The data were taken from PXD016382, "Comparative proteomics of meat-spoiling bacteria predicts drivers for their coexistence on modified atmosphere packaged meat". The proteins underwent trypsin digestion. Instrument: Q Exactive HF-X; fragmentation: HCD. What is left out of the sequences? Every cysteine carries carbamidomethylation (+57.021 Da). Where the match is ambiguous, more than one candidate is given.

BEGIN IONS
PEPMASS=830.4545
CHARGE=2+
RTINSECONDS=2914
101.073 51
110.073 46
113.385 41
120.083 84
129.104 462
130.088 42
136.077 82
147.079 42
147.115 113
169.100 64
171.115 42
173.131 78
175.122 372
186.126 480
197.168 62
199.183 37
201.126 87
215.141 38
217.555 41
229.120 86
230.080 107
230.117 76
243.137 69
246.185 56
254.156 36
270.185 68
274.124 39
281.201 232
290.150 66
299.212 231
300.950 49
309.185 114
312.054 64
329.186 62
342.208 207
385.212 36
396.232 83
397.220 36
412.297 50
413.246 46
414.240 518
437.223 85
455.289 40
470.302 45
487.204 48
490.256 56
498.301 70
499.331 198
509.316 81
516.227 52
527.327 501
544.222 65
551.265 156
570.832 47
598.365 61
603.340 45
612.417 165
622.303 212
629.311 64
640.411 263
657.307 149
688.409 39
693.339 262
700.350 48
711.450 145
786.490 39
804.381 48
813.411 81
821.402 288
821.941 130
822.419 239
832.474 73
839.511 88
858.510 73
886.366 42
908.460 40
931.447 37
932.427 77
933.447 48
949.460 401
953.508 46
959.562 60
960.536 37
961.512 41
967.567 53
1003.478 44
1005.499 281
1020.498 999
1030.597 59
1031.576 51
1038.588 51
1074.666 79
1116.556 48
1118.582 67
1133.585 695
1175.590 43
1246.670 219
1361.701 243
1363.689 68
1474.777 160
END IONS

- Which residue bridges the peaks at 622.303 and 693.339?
  The separation is 71.036, consistent with alanine (A) at residue mass 71.037.

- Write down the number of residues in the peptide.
  Residues: 15.

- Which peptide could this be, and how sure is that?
  * GKLDIIAQQAANFDR | 0.99

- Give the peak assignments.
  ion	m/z
y1	175.122
y2	290.150
y3	437.223
y4	551.265
y5	622.303
y6	693.339
y7	821.402
y8	949.460
y9	1020.498
y10	1133.585
y11	1246.670
y12	1361.701
y13	1474.777
b2	186.126
b3	299.212
b4	414.240
b5	527.327
b6	640.411
b7	711.450
b8	839.511
b9	967.567
y7-17	804.381
y8-18	931.447
y8-17	932.427
y9-17	1003.478
y10-17	1116.556
b2-17	169.100
b3-18	281.201
b4-18	396.232
b5-18	509.316
b12-18^2+	603.340
a5	499.331
a6	612.417
precursor-17^2+	821.941
int. LD-28	201.126
int. LD	229.120
int. LDI	342.208
int. DIIA	413.246
int. KLDI	470.302
imm. Q	101.073
imm. F	120.083

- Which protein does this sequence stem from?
  D-ribose ABC transporter substrate-binding protein (RAK27_09695, A0AAW9K6B9, Carnobacterium maltaromaticum), residues 176 to 190.

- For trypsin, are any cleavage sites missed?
  The count is 1, after K2.